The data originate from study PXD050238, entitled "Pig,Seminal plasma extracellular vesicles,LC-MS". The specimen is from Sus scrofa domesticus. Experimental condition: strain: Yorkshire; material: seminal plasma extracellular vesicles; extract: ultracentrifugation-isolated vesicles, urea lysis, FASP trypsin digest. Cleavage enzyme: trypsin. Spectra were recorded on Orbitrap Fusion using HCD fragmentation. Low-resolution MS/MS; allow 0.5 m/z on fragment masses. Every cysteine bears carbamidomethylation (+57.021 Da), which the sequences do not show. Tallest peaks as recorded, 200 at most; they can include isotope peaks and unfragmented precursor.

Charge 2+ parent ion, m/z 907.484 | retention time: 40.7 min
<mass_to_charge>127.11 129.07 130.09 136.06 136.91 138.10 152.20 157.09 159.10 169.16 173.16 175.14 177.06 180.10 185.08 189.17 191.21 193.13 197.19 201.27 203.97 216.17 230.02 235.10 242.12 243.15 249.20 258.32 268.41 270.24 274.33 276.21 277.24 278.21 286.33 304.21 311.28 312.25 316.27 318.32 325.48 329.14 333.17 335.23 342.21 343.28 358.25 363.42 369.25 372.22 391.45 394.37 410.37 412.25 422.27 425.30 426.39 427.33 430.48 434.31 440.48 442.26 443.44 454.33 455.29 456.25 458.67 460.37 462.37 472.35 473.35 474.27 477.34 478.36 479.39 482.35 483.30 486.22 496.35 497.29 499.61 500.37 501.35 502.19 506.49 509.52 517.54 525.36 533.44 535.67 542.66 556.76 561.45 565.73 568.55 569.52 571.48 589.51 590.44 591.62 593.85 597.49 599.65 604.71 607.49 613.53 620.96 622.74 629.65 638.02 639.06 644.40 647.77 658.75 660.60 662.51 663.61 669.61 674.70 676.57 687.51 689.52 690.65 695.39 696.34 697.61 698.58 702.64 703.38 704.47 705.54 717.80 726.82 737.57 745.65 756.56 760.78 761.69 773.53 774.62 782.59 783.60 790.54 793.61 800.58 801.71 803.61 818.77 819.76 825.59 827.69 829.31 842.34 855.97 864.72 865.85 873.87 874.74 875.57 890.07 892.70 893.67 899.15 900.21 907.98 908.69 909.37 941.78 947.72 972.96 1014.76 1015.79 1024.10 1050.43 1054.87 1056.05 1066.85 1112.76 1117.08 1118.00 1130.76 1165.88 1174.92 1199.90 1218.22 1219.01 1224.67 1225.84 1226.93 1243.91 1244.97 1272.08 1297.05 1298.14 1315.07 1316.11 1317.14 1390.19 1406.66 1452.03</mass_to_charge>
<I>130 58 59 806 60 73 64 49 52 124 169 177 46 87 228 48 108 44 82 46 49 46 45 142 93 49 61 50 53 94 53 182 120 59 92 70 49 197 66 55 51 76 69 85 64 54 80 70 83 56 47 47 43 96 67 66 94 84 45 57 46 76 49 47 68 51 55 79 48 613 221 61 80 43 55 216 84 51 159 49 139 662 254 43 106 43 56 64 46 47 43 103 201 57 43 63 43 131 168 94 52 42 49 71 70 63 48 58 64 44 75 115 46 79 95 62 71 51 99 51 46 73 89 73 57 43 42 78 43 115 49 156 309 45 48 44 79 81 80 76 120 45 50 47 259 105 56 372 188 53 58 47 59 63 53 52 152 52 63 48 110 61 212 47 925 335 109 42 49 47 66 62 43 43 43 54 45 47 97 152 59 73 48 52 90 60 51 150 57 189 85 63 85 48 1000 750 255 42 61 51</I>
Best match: SAGFHPTGSVLAVGTVTGR
Probability correct: 0.99
PTMs: none; Elemental formula: C79H128N24O25; Bonds covered: 10 of 18; Precursor neutral mass: 1812.953 Da
Assignments:
m/z 159.10: b2
m/z 175.14: y1
m/z 216.17: b3
m/z 333.17: y3
m/z 335.23: a4
m/z 363.42: b4
m/z 472.35: a5
m/z 482.35: b5-H2O
m/z 483.30: b5-H2O M+1
m/z 500.37: b5
m/z 501.35: b5 M+1
m/z 533.44: y5
m/z 590.44: y6
m/z 597.49: b6
m/z 689.52: y7
m/z 726.82: y15(2+)
m/z 1224.67: b13
m/z 1315.07: y14
m/z 1316.11: y14 M+1